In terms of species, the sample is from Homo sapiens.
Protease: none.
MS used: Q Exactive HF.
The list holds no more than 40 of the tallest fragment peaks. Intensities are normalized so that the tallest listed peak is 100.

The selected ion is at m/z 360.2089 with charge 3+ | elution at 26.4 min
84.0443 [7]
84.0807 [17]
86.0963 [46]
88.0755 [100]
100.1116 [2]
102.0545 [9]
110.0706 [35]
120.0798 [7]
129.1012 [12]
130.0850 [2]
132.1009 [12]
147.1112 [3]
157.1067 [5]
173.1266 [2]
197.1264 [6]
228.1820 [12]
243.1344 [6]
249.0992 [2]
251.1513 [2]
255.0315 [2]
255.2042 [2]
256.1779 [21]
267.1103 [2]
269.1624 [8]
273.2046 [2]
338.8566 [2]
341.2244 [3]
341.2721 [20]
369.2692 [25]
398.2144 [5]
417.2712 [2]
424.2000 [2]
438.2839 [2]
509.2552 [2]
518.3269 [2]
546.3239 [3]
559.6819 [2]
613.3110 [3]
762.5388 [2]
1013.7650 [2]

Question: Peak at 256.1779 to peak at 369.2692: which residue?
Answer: For a gap of 113.0913, the match is leucine or isoleucine (L/I), with residue mass 113.0841.

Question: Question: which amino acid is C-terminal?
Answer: Leucine or isoleucine (L/I)

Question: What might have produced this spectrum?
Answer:
1. RVIPSQEHL	0.90

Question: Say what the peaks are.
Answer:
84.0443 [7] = immonium E-H2O
84.0807 [17] = ?
86.0963 [46] = immonium L/I
88.0755 [100] = ?
100.1116 [2] = ?
102.0545 [9] = immonium E
110.0706 [35] = immonium H
120.0798 [7] = b2-NH3^2
129.1012 [12] = ?
130.0850 [2] = ?
132.1009 [12] = y1
147.1112 [3] = ?
157.1067 [5] = ?
173.1266 [2] = ?
197.1264 [6] = ?
228.1820 [12] = a2
243.1344 [6] = ?
249.0992 [2] = int. EH-H2O
251.1513 [2] = y2-H2O
255.0315 [2] = ?
255.2042 [2] = ?
256.1779 [21] = b2
267.1103 [2] = int. EH
269.1624 [8] = y2
273.2046 [2] = ?
338.8566 [2] = ?
341.2244 [3] = ?
341.2721 [20] = a3
369.2692 [25] = b3
398.2144 [5] = y3
417.2712 [2] = ?
424.2000 [2] = ?
438.2839 [2] = ?
509.2552 [2] = y4-NH3
518.3269 [2] = ?
546.3239 [3] = ?
559.6819 [2] = ?
613.3110 [3] = y5
762.5388 [2] = ?
1013.7650 [2] = ?

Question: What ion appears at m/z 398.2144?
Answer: It is y3 at m/z 398.2144: the last 3 residues (EHL), charge 1+.